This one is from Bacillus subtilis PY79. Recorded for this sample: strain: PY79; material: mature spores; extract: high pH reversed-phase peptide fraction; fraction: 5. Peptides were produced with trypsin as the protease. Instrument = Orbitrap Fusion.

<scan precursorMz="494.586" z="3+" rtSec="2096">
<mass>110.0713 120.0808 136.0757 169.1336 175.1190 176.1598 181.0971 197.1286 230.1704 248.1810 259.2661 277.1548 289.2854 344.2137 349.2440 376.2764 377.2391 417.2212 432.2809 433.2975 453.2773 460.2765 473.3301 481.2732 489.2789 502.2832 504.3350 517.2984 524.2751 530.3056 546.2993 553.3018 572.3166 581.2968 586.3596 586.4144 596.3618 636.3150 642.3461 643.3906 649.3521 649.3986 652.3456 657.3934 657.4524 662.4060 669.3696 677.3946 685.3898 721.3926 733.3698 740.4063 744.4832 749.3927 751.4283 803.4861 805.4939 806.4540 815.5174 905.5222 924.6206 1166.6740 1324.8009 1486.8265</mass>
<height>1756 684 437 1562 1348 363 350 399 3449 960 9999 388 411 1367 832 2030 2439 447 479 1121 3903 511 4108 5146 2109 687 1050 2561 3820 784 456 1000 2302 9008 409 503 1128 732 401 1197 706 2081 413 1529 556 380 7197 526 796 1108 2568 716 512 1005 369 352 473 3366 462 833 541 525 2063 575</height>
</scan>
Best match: [+229.1629]-FM[+15.9949]GPAPM[+15.9949]SQVR
Estimated confidence: 99%
Mods: a TMT 6/10/11-plex tag on the N-terminus, oxidation on M2 and oxidation on M7; Formula: C61[13C]4H105N16[15N]O18S2; Theoretical neutral mass: 1480.7369 Da; Explained intensity: 43%; Cleavages seen: 7 of 10; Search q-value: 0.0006; Protein: Succinate dehydrogenase iron-sulfur subunit (sdhB, P08066); Position in protein: 174-184; Order taken from the database: P4-A5, S8-V10
Peak assignments: 175.1190 is y1; 489.2789 is y4; 636.3150 is y5; 733.3698 is y6; 377.2391 is b1; 524.2751 is b2; 581.2968 is b3; 749.3927 is b5; 572.3166 is y5-CH4SO; 669.3696 is y6-CH4SO; 740.4063 is y7-CH4SO; 460.2765 is b2-CH4SO; 517.2984 is b3-CH4SO; 685.3898 is b5-CH4SO; 349.2440 is a1; 553.3018 is a3; 721.3926 is a5; 120.0808 is immonium F; 230.1704 is whole tag